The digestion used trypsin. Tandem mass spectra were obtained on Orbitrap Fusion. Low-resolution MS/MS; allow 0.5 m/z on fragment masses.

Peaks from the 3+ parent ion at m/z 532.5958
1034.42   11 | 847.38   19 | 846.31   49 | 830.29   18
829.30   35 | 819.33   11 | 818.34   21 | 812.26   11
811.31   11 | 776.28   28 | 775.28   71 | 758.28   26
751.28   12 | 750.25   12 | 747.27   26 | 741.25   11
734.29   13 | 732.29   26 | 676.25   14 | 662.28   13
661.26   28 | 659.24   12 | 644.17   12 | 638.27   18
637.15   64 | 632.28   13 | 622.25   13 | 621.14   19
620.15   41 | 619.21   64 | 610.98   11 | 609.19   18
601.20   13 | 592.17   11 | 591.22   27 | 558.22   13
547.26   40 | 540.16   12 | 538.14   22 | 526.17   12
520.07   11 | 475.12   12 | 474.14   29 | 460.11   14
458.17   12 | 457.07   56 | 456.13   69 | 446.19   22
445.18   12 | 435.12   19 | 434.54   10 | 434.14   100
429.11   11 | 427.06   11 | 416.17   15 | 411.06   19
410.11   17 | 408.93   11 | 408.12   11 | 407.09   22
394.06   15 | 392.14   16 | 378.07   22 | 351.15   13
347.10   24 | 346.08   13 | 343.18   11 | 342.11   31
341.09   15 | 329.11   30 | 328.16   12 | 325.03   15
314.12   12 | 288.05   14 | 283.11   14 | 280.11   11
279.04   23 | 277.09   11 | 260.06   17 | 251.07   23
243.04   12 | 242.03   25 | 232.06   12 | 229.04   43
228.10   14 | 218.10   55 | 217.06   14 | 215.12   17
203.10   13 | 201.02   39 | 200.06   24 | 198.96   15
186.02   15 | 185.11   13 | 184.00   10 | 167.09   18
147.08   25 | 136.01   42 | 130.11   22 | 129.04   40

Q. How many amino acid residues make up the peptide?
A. 14 residues in total.

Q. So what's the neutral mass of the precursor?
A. Neutral mass: 1594.766 Da; formula: (m/z − 1.00728) × 3.

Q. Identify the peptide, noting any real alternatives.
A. QMVDYLANNLSEAK (prob. 99%)

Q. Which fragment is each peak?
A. y_1 = 147.08; y_2 = 218.10; y_3 = 347.10; y_4 = 434.14; y_5 = 547.26; y_6 = 661.26; y_7 = 775.28; y_8 = 846.31; y_13^2 = 734.29; b_2 = 260.06; b_4 = 474.14; b_5 = 637.15; b_6 = 750.25; y_1-18 = 129.04; y_2-18 = 200.06; y_2-17 = 201.02; y_3-18 = 329.11; y_4-18 = 416.17; b_2-18 = 242.03; b_3-18 = 341.09; b_3-17 = 342.11; b_4-18 = 456.13; b_6-18 = 732.29; a_2 = 232.06; a_5 = 609.19; y_11^2 or b_5-18 = 619.21; immonium Y = 136.01; b_4+i = 475.12; b_5+i = 638.27; y_6+i = 662.28; y_7+i = 776.28; y_8+i = 847.38

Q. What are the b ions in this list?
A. b2, b4, b5 and b6.

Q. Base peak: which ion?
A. That peak, m/z 434.14, is y_4: the last 4 residues (SEAK), charge 1+.